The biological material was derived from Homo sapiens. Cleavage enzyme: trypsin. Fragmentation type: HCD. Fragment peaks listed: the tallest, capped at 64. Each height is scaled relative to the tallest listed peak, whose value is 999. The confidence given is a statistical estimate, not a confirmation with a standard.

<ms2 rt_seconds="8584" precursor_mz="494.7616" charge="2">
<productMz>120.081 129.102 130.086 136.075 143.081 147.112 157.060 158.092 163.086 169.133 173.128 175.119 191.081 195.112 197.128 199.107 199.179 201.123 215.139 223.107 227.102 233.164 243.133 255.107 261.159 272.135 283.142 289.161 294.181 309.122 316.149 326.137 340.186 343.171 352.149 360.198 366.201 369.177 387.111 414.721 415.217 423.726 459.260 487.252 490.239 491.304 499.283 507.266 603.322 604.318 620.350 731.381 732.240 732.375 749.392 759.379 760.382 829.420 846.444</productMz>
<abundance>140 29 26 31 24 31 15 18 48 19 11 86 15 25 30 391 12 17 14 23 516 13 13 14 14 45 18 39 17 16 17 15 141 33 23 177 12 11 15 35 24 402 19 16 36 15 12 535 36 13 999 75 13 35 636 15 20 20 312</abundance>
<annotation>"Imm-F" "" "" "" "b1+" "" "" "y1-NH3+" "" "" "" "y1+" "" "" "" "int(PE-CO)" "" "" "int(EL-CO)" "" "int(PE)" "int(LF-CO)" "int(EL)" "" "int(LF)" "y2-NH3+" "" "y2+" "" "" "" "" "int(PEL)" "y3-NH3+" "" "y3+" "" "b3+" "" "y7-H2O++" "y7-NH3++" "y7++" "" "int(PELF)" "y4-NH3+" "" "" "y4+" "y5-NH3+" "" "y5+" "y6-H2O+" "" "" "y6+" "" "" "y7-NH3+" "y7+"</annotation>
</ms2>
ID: (carb)-VPELFANR - confident, 99%
Modifications: carbamylation on the N-terminus
Monoisotopic mass: 987.5138 Da
Precursor error: -5.2 ppm
Protein match: Regulator of chromosome condensation (RCC1, P18754)
Residues: 207-214
Precursor neutral mass: 987.509 Da